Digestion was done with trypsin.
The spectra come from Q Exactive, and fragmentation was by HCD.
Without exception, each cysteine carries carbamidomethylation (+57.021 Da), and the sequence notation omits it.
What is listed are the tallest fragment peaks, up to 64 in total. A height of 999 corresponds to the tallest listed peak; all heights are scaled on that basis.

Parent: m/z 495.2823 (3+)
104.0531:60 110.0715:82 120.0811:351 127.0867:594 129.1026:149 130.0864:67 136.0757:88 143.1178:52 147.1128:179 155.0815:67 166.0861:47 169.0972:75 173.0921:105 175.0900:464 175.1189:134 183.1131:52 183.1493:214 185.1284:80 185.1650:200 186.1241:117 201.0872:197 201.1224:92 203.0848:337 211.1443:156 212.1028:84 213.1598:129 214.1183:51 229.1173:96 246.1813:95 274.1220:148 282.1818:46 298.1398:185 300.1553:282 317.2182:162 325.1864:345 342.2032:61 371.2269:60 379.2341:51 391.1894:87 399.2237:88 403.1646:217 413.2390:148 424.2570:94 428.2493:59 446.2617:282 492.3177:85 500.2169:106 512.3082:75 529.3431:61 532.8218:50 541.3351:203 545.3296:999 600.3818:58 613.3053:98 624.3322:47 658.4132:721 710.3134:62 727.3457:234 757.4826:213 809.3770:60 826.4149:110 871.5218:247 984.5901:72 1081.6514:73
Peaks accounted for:
immonium M	104.0531
y(1)-H2O	129.1026
y(1)-NH3	130.0864
y(1)	147.1128
internal-AE-CO	173.0921
a(2)	175.0900
internal-PL-CO	183.1493
internal-VI-CO	185.1650
internal-NV-CO	186.1241
internal-AE	201.0872
internal-VE-CO	201.1224
b(2)	203.0848
internal-PL	211.1443
internal-VI	213.1598
internal-NV	214.1183
internal-VE	229.1173
y(2)	246.1813
b(3)	274.1220
internal-AEP	298.1398
internal-VEA	300.1553
y(3)	317.2182
internal-PLN	325.1864
internal-IVE	342.2032
internal-VEAV	399.2237
b(4)	403.1646
internal-IVEA	413.2390
internal-PLNV	424.2570
y(4)-H2O	428.2493
y(4)	446.2617
b(5)	500.2169
y(10)-NH3 2+	532.8218
y(10) 2+	541.3351
y(5)	545.3296
b(6)	613.3053
y(6)	658.4132
b(7)-NH3	710.3134
b(7)	727.3457
y(7)	757.4826
b(8)	826.4149
y(8)	871.5218
Assignment: AMAEPLNVIVEAVK
ID confidence: high
Runners-up: n/a
Mods: none | Elemental formula: C66H114N16O20S | Precursor error: +9.1 ppm | Intensity explained: 76% | Observed mass: 1482.825 Da | Peptide ends: one end was not made by the enzyme